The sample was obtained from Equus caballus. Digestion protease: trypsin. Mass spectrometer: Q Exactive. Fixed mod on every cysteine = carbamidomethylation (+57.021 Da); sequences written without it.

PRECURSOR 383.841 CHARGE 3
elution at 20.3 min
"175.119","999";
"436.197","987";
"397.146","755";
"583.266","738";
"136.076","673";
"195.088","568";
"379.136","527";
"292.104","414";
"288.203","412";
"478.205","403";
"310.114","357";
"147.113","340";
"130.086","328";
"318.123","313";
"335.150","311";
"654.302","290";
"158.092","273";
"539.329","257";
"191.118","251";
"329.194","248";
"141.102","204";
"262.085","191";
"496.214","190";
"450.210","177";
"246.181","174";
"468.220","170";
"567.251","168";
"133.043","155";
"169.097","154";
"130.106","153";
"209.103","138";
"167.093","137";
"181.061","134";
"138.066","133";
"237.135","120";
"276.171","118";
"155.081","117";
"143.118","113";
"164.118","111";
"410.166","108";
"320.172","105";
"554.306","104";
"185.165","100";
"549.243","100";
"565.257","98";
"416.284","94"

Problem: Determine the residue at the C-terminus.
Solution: R, arginine.

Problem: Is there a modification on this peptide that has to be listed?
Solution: Negative.

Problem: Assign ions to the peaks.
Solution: [(175.119, "y1 +R"), (335.150, "y2 +C"), (436.197, "y3 +T"), (583.266, "y4 +F"), (654.302, "y5 +A"), (195.088, "b2 +HG"), (310.114, "b3 +D"), (397.146, "b4 +S"), (496.214, "b5 +V"), (567.251, "b6 +A"), (158.092, "y1-NH3"), (318.123, "y2-NH3"), (565.257, "y4-H2O"), (292.104, "b3-H2O"), (379.136, "b4-H2O"), (478.205, "b5-H2O"), (549.243, "b6-H2O"), (167.093, "a2"), (468.220, "a5"), (262.085, "int. TC"), (133.043, "immonium C(cam)")]

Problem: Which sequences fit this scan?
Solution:
  HGDSVAFTCR | very high